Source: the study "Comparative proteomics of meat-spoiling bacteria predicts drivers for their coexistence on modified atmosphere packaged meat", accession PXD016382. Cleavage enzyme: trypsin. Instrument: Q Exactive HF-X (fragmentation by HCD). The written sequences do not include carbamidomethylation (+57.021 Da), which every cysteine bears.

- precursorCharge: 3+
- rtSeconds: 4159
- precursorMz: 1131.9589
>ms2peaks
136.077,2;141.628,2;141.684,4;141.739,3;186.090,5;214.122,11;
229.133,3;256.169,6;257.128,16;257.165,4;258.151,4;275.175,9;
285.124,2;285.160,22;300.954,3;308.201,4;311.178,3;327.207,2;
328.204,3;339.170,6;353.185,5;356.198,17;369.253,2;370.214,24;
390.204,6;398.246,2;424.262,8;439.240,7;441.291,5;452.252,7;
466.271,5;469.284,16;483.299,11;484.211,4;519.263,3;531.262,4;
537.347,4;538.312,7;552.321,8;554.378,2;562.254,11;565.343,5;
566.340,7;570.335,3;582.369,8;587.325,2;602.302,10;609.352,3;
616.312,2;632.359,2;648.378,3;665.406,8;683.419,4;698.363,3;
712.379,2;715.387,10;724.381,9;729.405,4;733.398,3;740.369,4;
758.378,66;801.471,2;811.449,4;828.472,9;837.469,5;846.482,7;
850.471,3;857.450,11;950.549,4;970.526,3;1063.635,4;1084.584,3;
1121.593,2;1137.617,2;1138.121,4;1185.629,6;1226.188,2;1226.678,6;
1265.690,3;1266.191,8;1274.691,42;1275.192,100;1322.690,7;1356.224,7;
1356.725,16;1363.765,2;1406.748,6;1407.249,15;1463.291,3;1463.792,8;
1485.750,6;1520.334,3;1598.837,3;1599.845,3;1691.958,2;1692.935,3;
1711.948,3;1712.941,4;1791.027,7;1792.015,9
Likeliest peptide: VNAALLTYPPLMVADILLYHTNIVPVGDDQK (confidence 0.99)
Modified residues: none | Formula: C156H249N37O45S | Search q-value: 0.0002
Peak assignments: y2 275.175; y3 390.204; y5 562.254; y7 758.378; y8 857.450; y9 970.526; y10 1084.584; y11 1185.629; y12 1322.690; y13 1485.750; y14 1598.837; y23^2 1274.691; y24^2 1356.224; y25^2 1406.748; y26^2 1463.291; b2 214.122; b3 285.160; b4 356.198; b5 469.284; b6 582.369; b7 683.419; b8 846.482; y2-NH3 258.151; y7-H2O 740.369; y23-H2O^2 1265.690; y23-NH3^2 1266.191; b4-NH3 339.170; b5-NH3 452.252; b6-NH3 565.343; b7-H2O 665.406; b8-H2O 828.472; a3 257.165; a4 328.204; a5 441.291; int. NA 186.090; int. AAL 256.169; int. NAA 257.128; int. PPL 308.201; int. NIV 327.207; int. AALL 369.253; int. NAAL 370.214; int. NIVP 424.262; int. PVGDD 484.211; int. PPLMV 538.312; int. PPLMVA 609.352; Y immonium 136.077; y23^2 iso1 1275.192; y24^2 iso1 1356.725; y25^2 iso1 1407.249; y26^2 iso1 1463.792; y14 iso1 1599.845